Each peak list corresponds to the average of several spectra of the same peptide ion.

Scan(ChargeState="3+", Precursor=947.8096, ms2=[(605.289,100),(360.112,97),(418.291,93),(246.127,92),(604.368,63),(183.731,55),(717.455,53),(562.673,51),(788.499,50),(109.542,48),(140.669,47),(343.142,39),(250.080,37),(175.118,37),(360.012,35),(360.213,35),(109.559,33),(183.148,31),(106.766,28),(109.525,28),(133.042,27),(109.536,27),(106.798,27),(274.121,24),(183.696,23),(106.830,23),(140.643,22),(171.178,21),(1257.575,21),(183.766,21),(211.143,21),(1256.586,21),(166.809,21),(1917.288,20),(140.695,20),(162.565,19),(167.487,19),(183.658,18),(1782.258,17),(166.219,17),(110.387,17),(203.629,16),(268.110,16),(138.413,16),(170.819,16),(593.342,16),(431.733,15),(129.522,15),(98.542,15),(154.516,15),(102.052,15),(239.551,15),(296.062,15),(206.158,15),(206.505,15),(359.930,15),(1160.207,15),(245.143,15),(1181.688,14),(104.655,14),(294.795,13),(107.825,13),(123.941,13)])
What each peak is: b1 at 418.291; b2 at 604.368; b3 at 717.455; b4 at 788.499; y1 at 175.118; imm(C(cam)) at 133.042; y11 iso1 at 1257.575; y11 at 1256.586; y5 at 593.342; imm(E) at 102.052
ID: [+304.2054]-LWLANSEQPIESNC[+57.0215]NTSYAALR (90%)
Chemical formula: C116[13C]7H193N34[15N]O40S
Intensity explained: 22%
Bond coverage: 7 of 21
Order not shown by the fragments: N5-E11, S12-S17, Y18-L21

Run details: Source organism: Arabidopsis thaliana. The experiment used HCD for fragmentation.